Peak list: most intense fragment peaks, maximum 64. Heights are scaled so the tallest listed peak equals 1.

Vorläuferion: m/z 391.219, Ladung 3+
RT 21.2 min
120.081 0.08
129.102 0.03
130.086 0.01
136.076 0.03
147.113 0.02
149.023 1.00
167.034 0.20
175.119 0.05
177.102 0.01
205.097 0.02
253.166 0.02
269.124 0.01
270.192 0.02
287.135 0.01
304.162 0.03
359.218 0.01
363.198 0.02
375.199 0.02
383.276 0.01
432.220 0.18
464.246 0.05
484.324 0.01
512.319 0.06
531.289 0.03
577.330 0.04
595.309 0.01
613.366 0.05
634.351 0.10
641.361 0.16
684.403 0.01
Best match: LRLEEVGAER
Certainty: 99%
Modifications: none
Chemical formula: C49H86N16O17
Monoisotopic mass: 1170.6357 Da
Explained intensity: 28%
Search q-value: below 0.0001
Source protein: Breast cancer metastasis-suppressor 1 (BRMS1, Q9HCU9)
Residues: 88-97
Species: Homo sapiens
Order not fixed by the main ion series: L1-R2
Fragment matches:
* 175.119 = y(1)
* 253.166 = b(2)-NH3
* 270.192 = b(2)
* 287.135 = y(2)-NH3
* 304.162 = y(2)
* 375.199 = y(3)
* 383.276 = b(3)
* 432.220 = y(4)
* 484.324 = a(4)
* 512.319 = b(4)
* 531.289 = y(5)
* 613.366 = a(5)
* 641.361 = b(5)

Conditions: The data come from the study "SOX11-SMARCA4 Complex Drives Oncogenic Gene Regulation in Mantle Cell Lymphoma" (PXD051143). Sample organism: Homo sapiens. The sample: strain: JVM2; material: nuclear protein extract; genotype: BioID2 only (control); treatment: doxycycline 0.1 ug/mL and biotin 50 uM; time: 24 h; extract: streptavidin pull-down of biotinylated proteins. Cleaved with trypsin. Instrument: Orbitrap Fusion Lumos, HCD.